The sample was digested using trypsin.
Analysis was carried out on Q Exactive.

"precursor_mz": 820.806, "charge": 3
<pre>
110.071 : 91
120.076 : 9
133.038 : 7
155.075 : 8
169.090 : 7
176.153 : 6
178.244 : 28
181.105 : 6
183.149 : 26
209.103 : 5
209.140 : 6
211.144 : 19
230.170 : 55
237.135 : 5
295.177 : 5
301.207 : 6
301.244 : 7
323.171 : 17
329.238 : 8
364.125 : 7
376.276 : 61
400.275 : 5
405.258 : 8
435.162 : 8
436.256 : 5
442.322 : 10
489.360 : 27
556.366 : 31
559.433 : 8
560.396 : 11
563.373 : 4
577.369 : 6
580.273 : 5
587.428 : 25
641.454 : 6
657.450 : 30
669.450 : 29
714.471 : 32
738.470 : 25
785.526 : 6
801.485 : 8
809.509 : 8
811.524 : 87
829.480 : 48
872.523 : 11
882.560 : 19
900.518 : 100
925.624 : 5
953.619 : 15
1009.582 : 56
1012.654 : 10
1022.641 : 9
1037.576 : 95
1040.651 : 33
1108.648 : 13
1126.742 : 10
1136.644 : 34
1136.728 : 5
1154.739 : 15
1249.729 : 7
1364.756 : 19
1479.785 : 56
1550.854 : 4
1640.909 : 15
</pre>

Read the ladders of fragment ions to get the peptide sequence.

The 3+ precursor at m/z 820.806 corresponds to a neutral mass of 2459.396 Da.

For the y series, read from the C-terminus and start from water plus a proton (19.018):
y1 376.276: +357.258 = K(+229.16)
y2 489.360: +113.084 = L/I
y3 560.396: +71.036 = A
y4 657.450: +97.054 = P
y5 714.471: +57.021 = G
y6 811.524: +97.053 = P
y7 882.560: +71.036 = A
From the final y ion to the whole peptide (MH+): 1577.84 = residues not identified by this step

b series | from N-terminus | start H+ (1.007):
b1 329.238: +328.231 = V with the terminal +229.16
b2 442.322: +113.084 = L/I
b3 556.366: +114.044 = N
b4 669.450: +113.084 = L/I
b5 829.480: +160.030 = C(+57.02)
b6 900.518: +71.038 = A
b7 1037.576: +137.058 = H
b8 1136.644: +99.068 = V
b9 1249.729: +113.085 = L/I
b10 1364.756: +115.027 = D
b11 1479.785: +115.029 = D

Across the two ladders, b 1479.785 to the complement of y 882.560: 99.07 = V

The spectrum is assigned to [TMT6plex]-VINIC[Carbamidomethyl]AHVLDDVAPGPAIK[TMT6plex], calculated mass 2459.398 Da. These steps cannot tell L from I.

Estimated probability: 99%
Fragment annotation:
m/z 376.276: y1
m/z 489.360: y2
m/z 560.396: y3
m/z 657.450: y4
m/z 714.471: y5
m/z 811.524: y6
m/z 882.560: y7
m/z 329.238: b1
m/z 442.322: b2
m/z 556.366: b3
m/z 669.450: b4
m/z 829.480: b5
m/z 900.518: b6
m/z 1037.576: b7
m/z 1136.644: b8
m/z 1249.729: b9
m/z 1364.756: b10
m/z 1479.785: b11
m/z 301.244: a1
m/z 641.454: a4
m/z 801.485: a5
m/z 872.523: a6
m/z 1009.582: a7
m/z 1108.648: a8
m/z 209.103: internal AH
m/z 209.140: internal HV-CO
m/z 237.135: internal HV
m/z 323.171: internal APGP
m/z 436.256: internal PGPAI
m/z 110.071: H immonium
m/z 230.170: cleaved tag